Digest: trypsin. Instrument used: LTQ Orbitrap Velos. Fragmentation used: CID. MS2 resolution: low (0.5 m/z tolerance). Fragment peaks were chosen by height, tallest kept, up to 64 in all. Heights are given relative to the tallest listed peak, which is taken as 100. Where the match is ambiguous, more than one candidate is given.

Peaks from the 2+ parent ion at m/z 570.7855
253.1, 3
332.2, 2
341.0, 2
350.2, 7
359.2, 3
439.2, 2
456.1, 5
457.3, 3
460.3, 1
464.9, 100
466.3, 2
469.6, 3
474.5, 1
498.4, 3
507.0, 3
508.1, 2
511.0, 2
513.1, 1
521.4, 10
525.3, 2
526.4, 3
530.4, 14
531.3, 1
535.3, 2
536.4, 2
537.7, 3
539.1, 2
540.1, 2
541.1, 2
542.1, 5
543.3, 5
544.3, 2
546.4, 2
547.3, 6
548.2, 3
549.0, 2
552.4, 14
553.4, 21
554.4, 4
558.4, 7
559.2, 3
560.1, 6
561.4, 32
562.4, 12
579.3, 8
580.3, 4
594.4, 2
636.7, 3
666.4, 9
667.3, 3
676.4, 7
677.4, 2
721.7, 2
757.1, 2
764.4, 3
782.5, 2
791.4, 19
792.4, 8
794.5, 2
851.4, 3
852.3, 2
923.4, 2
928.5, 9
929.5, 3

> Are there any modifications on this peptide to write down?
The answer is no.

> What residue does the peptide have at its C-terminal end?
Arginine, R.

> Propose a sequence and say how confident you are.
VIHDESTPSR
Probability correct: 99%

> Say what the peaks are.
m/z 359.2: y3 +PSR
m/z 547.3: y5 +ST
m/z 676.4: y6 +E
m/z 791.4: y7 +D
m/z 928.5: y8 +H
m/z 464.9: y8++
m/z 521.4: y9++ +I
m/z 350.2: b3 +VIH
m/z 594.4: b5 +DE
m/z 530.4: y5-NH3
m/z 332.2: b3-H2O
m/z 764.4: b7-H2O
m/z 561.4: parent-H2O++
m/z 531.3: y5-NH3 M+1
m/z 677.4: y6 M+1
m/z 792.4: y7 M+1
m/z 929.5: y8 M+1

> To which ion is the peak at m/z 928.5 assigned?
m/z 928.5 represents y8, namely the last 8 residues (HDESTPSR), charge 1+.

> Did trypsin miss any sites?
It has none.